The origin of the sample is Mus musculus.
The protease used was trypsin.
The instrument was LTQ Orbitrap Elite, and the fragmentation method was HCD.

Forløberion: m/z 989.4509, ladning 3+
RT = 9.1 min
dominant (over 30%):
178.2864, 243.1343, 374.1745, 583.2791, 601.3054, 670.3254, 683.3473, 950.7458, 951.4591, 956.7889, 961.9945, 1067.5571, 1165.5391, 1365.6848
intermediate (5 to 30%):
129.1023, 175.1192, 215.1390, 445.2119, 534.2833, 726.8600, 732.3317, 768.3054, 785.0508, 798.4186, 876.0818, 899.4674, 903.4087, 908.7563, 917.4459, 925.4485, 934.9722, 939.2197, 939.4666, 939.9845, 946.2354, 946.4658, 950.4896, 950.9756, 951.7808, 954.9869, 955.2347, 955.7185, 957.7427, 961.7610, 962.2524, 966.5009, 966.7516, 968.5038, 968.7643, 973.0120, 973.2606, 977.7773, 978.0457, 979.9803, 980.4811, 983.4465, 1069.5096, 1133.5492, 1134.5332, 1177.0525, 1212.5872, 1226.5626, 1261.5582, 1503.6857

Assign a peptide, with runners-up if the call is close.
LEMAASKNTNNNQSPSNPATKS(ph)PSNQR (prob. 98%)

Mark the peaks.
mz,ion
175.1192,y1
601.3054,y5
768.3054,y6
1165.5391,y10
732.3317,y13++
243.1343,b2
374.1745,b3
445.2119,b4
946.4658,b9
1503.6857,b14
670.3254,y6-H3PO4
798.4186,y7-H3PO4
899.4674,y8-H3PO4
1067.5571,y10-H3PO4
534.2833,y10-H3PO4++
1365.6848,y13-H3PO4
683.3473,y13-H3PO4++
726.8600,y14-H3PO4++
1069.5096,y20-H3PO4++
1133.5492,y21-H3PO4++
1212.5872,y23-H3PO4++
1134.5332,b22-H3PO4++
215.1390,a2
956.7889,p-H3PO4+++
983.4465,p-H2O+++